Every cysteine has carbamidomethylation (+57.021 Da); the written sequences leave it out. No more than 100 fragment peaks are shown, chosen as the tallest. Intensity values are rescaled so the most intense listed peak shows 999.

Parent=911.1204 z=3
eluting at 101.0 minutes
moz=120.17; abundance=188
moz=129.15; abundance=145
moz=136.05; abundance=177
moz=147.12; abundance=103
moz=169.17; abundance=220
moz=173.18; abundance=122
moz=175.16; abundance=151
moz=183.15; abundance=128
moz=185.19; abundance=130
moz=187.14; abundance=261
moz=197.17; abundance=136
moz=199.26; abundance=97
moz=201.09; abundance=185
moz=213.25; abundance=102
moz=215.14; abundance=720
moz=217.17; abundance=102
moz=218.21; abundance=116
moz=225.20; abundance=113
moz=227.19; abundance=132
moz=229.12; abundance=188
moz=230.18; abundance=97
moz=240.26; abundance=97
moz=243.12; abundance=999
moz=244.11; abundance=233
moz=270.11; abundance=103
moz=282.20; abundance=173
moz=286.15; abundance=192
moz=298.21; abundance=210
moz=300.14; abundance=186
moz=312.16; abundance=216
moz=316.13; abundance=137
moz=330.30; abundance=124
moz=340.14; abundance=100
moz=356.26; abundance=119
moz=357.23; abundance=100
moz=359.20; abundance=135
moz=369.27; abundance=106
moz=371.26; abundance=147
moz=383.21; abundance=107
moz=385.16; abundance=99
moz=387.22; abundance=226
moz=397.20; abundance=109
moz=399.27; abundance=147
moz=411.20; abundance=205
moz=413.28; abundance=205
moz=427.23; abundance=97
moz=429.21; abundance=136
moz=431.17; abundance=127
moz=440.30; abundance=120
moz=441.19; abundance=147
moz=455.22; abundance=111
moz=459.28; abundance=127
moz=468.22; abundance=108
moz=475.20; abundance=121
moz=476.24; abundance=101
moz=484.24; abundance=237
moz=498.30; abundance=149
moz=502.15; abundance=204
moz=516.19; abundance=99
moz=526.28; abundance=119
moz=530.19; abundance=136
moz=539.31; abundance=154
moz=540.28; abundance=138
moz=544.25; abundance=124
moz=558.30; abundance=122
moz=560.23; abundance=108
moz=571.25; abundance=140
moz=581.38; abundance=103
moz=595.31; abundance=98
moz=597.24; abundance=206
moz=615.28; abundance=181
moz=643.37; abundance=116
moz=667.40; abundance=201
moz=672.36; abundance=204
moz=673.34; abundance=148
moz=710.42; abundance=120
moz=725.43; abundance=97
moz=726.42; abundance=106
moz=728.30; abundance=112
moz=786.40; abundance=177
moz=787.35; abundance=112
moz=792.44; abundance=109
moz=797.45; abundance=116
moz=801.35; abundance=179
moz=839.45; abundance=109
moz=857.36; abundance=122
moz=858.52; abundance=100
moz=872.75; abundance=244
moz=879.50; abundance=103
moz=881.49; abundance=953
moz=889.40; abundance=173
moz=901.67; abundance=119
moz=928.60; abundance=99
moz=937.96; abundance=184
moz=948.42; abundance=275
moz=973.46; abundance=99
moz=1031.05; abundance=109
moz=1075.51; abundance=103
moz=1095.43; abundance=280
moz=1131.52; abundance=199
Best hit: IEIDTVDALPAIEQQFFETSAHEK 99%
PTMs: none | Formula: C122H187N29O42 | Matched intensity: 32% | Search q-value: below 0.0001 | Observed mass: 2730.339 Da | Order not fixed by the main ion series: I1-E2, D4-D7, P10-A11, I12-Q15, H22-E23
Fragment matches:
mz,ion
147.12,y1
413.28,y3
484.24,y4
571.25,y5
672.36,y6
801.35,y7
948.42,y8
1095.43,y9
797.45,y13²⁺
881.49,y15²⁺
937.96,y16²⁺
973.46,y17²⁺
243.12,b2
356.26,b3
786.40,b7
857.36,b8
215.14,a2
120.17,immonium F
787.35,b7+i

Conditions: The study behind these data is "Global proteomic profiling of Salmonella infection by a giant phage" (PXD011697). The material is from Salmonella phage SPN3US. Sample conditions: material: cells; medium: M9CA medium with glucose. The proteins underwent trypsin digestion. Which instrument? Orbitrap Fusion Lumos. The fragment scans are low resolution (about ±0.5 m/z).